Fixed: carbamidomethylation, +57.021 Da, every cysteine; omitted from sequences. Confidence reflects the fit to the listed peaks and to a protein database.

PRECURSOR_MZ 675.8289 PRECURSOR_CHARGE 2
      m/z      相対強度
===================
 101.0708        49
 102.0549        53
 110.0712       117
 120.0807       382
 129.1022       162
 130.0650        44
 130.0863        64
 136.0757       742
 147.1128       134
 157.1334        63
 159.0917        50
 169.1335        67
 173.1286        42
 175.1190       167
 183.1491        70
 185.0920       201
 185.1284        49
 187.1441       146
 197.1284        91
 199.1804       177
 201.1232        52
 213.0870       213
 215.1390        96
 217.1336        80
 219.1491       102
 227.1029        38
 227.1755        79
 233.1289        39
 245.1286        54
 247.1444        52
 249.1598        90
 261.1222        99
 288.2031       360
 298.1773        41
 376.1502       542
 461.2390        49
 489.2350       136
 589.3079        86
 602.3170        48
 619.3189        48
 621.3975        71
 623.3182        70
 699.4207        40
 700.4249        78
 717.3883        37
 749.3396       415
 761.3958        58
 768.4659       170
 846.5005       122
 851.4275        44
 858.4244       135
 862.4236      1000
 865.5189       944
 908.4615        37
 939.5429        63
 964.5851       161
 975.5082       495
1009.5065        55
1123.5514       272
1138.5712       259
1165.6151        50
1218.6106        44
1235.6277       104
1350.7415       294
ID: DPYILCWDIR, probability 0.99
Precursor error: -0.4 ppm
Share of listed intensity explained: 52%
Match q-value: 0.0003
Residues the ladder does not order: W7-D8
Ions assigned: 862.4236 is y(6) | 136.0757 is immonium Y | 376.1502 is b(3) | 975.5082 is y(7) | 749.3396 is y(5) | 288.2031 is y(2) | 1138.5712 is y(8) | 213.0870 is b(2) | 185.0920 is a(2) | 199.1804 is int(IL-CO) | 175.1190 is y(1) | 489.2350 is b(4) | 1235.6277 is y(9) | 261.1222 is int(PY) | 589.3079 is y(4) | 227.1755 is int(IL) | 159.0917 is immonium W | 461.2390 is a(4) | 602.3170 is b(5) | 233.1289 is int(PY-CO)

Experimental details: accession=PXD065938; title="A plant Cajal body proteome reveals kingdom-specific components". The sample was obtained from Nicotiana benthamiana. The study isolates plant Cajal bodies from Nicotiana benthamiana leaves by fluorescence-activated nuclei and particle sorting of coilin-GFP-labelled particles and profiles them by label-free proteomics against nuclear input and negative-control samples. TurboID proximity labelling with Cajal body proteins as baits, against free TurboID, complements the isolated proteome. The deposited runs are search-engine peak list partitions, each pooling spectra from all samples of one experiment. Sample conditions: material: leaf nuclear fractions and isolated Cajal bodies; extract: fluorescence-activated sorted nuclei and particles, crosslink reversed; method: label-free, Orbitrap Exploris 480, top20 HCD; pooled peak list. Enzyme: trypsin. The peak lists were processed by MaxQuant, which moves fragments of known charge to their 1+ m/z.